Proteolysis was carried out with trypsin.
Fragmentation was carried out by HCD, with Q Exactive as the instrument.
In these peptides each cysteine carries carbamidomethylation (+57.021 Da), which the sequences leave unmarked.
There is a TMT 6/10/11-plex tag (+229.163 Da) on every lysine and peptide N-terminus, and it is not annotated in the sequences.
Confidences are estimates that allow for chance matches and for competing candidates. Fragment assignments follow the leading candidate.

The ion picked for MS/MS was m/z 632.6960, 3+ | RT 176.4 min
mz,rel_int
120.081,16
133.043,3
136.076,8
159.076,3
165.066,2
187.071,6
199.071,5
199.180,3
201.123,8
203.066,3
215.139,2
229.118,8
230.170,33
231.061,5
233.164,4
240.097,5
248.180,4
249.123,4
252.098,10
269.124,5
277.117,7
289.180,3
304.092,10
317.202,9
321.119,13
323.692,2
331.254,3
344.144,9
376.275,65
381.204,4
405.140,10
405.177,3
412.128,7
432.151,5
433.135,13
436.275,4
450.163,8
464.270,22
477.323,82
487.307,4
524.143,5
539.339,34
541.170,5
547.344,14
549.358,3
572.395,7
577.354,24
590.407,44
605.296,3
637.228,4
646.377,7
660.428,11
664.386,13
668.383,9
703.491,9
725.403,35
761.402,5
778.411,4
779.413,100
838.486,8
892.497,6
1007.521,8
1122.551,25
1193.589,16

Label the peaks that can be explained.
376.275 [y(1)], 477.323 [y(2)], 590.407 [y(3)], 703.491 [y(4)], 317.202 [b(1)], 464.270 [b(2)], 577.354 [b(3)], 664.386 [b(4)], 779.413 [b(5)], 892.497 [b(6)], 1007.521 [b(7)], 1122.551 [b(8)], 1193.589 [b(9)], 572.395 [y(3)-H2O], 646.377 [b(4)-H2O], 761.402 [b(5)-H2O], 436.275 [a(2)], 549.358 [a(3)], 159.076 [int DA-CO], 187.071 [int DA], 201.123 [int LS], 203.066 [int SD], 215.139 [int LT], 229.118 [int DI], 231.061 [int DD], 344.144 [int DID], 120.081 [Imm-F], 230.170 [intact tag]

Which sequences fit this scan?
SFLSDIDDALLTK
ID confidence: very strong

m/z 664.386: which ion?
The m/z 664.386 peak is b(4), meaning the first 4 residues (SFLS), charge 1+.

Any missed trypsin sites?
The peptide contains none.

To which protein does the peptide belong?
Arf-GAP with Rho-GAP domain, ANK repeat and PH domain-containing protein 2 (ARAP2, Q8WZ64), residues 1191 to 1203.